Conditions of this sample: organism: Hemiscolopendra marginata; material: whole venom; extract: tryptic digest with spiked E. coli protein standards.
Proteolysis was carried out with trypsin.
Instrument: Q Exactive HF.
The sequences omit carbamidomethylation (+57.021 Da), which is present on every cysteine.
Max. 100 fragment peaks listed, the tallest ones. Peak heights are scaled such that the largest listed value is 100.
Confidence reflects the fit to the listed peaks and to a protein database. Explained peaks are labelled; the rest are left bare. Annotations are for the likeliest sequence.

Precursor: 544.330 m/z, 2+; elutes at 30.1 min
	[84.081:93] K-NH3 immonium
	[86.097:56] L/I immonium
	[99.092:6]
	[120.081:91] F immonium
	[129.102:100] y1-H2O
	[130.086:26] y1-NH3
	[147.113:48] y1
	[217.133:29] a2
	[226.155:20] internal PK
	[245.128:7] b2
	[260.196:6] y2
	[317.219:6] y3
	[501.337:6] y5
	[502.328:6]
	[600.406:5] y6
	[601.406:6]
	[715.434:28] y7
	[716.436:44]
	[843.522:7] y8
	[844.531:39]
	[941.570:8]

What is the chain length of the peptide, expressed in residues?
It has 10 residues.

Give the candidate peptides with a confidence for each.
1) FPKDVLAGLK | 0.99

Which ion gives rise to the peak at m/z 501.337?
m/z 501.337, ion y5, the last 5 residues (LAGLK), charge 1+.

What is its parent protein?
Scol-GGT (A0A646QER6, Hemiscolopendra marginata), residues 521 to 530; number of other genes with the same peptide: 1.

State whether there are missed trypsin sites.
Yes: after K3 (1 in all).